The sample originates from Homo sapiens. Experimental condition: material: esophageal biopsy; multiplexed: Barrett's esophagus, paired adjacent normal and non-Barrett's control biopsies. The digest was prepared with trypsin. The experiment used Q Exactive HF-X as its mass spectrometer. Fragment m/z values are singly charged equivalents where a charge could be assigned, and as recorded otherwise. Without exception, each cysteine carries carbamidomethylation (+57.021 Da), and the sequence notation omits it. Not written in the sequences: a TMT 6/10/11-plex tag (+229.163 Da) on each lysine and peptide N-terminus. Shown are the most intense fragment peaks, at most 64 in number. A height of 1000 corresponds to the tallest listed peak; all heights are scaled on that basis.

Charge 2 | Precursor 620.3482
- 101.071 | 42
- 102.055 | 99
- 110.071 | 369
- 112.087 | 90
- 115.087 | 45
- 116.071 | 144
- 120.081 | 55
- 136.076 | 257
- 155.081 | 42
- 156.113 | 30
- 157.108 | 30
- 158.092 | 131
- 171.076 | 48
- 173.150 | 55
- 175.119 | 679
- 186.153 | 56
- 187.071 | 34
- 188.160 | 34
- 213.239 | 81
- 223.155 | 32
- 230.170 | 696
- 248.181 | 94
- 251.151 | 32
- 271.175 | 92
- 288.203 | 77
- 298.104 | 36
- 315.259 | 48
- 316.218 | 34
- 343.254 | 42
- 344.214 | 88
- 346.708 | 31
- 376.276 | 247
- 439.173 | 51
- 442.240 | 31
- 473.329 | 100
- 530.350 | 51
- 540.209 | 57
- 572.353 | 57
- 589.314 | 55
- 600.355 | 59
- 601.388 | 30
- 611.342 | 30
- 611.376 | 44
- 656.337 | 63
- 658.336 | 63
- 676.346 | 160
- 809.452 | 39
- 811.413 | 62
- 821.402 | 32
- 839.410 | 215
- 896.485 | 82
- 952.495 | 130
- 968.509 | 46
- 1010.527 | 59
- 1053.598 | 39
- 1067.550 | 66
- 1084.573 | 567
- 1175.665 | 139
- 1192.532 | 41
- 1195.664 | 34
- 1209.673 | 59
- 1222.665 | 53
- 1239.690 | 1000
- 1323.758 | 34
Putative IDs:
1) NSGTSYLIR | near certain
Modified residues: only the fixed ones
Chemical formula: C51[13C]4H91N14[15N]O17
Error: -0.3 ppm
Intensity explained: 54%
Backbone bonds with an ion: 7 of 8
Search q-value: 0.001
Protein's organism: Homo sapiens
Observed mass: 1238.682 Da
Residues whose order the peaks leave open: G3-T4
Identified fragments:
- 101.071 | 42 unknown
- 102.055 | 99 unknown
- 110.071 | 369 unknown
- 112.087 | 90 immonium R-17
- 115.087 | 45 unknown
- 116.071 | 144 unknown
- 120.081 | 55 unknown
- 136.076 | 257 immonium Y
- 155.081 | 42 unknown
- 156.113 | 30 unknown
- 157.108 | 30 y1-18
- 158.092 | 131 y1-17
- 171.076 | 48 unknown
- 173.150 | 55 unknown
- 175.119 | 679 y1
- 186.153 | 56 unknown
- 187.071 | 34 unknown
- 188.160 | 34 unknown
- 213.239 | 81 unknown
- 223.155 | 32 unknown
- 230.170 | 696 cleaved tag
- 248.181 | 94 unknown
- 251.151 | 32 unknown
- 271.175 | 92 y2-17
- 288.203 | 77 y2
- 298.104 | 36 unknown
- 315.259 | 48 unknown
- 316.218 | 34 a1
- 343.254 | 42 unknown
- 344.214 | 88 b1
- 346.708 | 31 unknown
- 376.276 | 247 unknown
- 439.173 | 51 unknown
- 442.240 | 31 unknown
- 473.329 | 100 unknown
- 530.350 | 51 unknown
- 540.209 | 57 unknown
- 572.353 | 57 unknown
- 589.314 | 55 b4
- 600.355 | 59 unknown
- 601.388 | 30 unknown
- 611.342 | 30 precursor-18^2
- 611.376 | 44 unknown
- 656.337 | 63 unknown
- 658.336 | 63 b5-18
- 676.346 | 160 b5
- 809.452 | 39 y7
- 811.413 | 62 a6
- 821.402 | 32 b6-18
- 839.410 | 215 b6
- 896.485 | 82 y8
- 952.495 | 130 b7
- 968.509 | 46 unknown
- 1010.527 | 59 unknown
- 1053.598 | 39 unknown
- 1067.550 | 66 unknown
- 1084.573 | 567 unknown
- 1175.665 | 139 unknown
- 1192.532 | 41 unknown
- 1195.664 | 34 unknown
- 1209.673 | 59 unknown
- 1222.665 | 53 unknown
- 1239.690 | 1000 precursor
- 1323.758 | 34 unknown